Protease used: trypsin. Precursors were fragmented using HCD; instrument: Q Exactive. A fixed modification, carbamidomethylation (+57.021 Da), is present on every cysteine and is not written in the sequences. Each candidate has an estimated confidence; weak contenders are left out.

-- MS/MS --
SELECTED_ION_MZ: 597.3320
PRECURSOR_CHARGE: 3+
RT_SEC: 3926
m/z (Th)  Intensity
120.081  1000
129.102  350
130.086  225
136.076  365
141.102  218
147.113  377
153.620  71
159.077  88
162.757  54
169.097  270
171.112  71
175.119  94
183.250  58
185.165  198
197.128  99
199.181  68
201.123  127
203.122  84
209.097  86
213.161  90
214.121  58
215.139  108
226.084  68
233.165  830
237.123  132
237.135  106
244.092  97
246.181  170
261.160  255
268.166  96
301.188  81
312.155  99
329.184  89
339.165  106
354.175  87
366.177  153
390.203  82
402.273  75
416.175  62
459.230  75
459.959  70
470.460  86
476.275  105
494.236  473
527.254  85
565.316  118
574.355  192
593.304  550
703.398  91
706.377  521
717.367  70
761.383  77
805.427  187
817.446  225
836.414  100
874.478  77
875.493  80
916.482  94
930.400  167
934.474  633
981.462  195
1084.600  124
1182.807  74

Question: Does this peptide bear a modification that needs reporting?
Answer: The answer is no.

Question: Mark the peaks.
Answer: y1 147.11; y2 246.18; y4 402.27; y6 574.36; y7 703.40; y8 817.45; y11 1084.60; b2 237.14; b3 366.18; b4 494.24; b5 593.30; b8 874.48; y1-H2O 129.10; y1-NH3 130.09; internal PAV 268.17; internal ATGV 329.18; internal NEAT 416.18

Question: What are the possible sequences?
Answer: VHEQVIPAVNEATGVVK - 0.99

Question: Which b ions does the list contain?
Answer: b2, b3, b4, b5 and b8.

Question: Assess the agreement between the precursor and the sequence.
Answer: Calculated m/z: 597.3317; error: +0.4 ppm.

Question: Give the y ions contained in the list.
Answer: y1, y2, y4, y6, y7, y8 and y11.

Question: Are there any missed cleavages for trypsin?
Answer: Missed cleavages: none.